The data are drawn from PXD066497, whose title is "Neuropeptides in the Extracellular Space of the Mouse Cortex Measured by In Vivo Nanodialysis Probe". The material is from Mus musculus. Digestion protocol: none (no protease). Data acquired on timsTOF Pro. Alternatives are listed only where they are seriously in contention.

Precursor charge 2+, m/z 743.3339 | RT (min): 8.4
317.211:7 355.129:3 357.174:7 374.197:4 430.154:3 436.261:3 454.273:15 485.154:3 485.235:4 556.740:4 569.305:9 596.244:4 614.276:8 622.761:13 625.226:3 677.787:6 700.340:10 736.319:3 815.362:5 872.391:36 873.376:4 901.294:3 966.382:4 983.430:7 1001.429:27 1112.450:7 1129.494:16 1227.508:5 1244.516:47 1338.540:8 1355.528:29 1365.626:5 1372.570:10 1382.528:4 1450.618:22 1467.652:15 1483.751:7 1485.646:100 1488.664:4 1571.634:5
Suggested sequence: LQDQEGDMDHGLK
Estimated probability: 99%
Theoretical neutral mass: 1484.6566 Da; Precursor error: -2.2 ppm; Matched intensity: 58%; Cleavages seen: 10 of 12; Observed mass: 1484.653 Da; Residues whose order the peaks leave open: G11-K13
Fragment assignments:
  317.211 y_3
  357.174 b_3
  430.154 int DQEG
  436.261 y_4-18
  454.273 y_4
  485.235 b_4
  556.740 y_10-17(2+)
  569.305 y_5
  614.276 b_5
  622.761 y_11(2+)
  677.787 y_12-18(2+)
  700.340 y_6
  815.362 y_7
  872.391 y_8
  983.430 y_9-18
  1001.429 y_9
  1112.450 y_10-17
  1129.494 y_10
  1227.508 y_11-17
  1244.516 y_11
  1355.528 y_12-17
  1372.570 y_12